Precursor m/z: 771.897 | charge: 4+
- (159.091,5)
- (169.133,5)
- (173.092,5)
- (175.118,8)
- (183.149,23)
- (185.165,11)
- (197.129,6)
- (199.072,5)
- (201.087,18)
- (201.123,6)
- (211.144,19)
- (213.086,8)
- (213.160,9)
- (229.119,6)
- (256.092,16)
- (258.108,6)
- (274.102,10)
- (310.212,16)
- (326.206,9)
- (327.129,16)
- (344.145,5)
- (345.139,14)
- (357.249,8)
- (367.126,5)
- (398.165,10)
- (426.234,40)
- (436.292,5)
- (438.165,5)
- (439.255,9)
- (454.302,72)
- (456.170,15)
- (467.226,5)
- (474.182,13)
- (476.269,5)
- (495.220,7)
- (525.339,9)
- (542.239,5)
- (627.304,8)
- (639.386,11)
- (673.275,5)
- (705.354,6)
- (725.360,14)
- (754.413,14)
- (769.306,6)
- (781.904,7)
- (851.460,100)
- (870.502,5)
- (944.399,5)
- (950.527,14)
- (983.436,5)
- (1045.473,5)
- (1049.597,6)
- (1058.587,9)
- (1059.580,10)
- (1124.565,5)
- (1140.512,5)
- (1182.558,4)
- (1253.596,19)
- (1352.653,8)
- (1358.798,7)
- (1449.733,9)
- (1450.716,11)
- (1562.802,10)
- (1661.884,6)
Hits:
- GSEAEPIVEAAMFEGHAPVLVVPDNAPPLK | high, 90%
Mods: none
Protein: Universal stress protein family protein (SPO3527, Q5LMN6)
Protein's organism: Ruegeria pomeroyi
Annotated peaks:
y3+ +PLK: 357.249
y4+ +P: 454.302
y5+ +A: 525.339
y6+ +N: 639.386
y7+ +D: 754.413
y8+ +P: 851.460
y8++: 426.234
y9+ +V: 950.527
y10+ +V: 1049.597
y13+ +PVL: 1358.798
b3+ +GSE: 274.102
b4+ +A: 345.139
b5+ +E: 474.182
y4-H2O+: 436.292
b3-H2O+: 256.092
b4-H2O+: 327.129
b5-H2O+: 456.170
PV-CO internal: 169.133
EA-CO internal: 173.092
PI-CO internal: 183.149
IV-CO internal: 185.165
PV internal: 197.129
EA internal: 201.087
VE-CO internal: 201.123
PI internal: 211.144
PD internal: 213.086
IV internal: 213.160
VE internal: 229.119
PIV internal: 310.212
PDNA internal: 398.165
EPIV internal: 439.255
PDNAP internal: 495.220

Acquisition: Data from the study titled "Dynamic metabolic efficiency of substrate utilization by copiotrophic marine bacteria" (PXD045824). Species in the dataset: Alteromonas macleodii and Ruegeria pomeroyi DSS-3. Peptides were produced with trypsin as the protease. For these measurements the instrument was Orbitrap Fusion.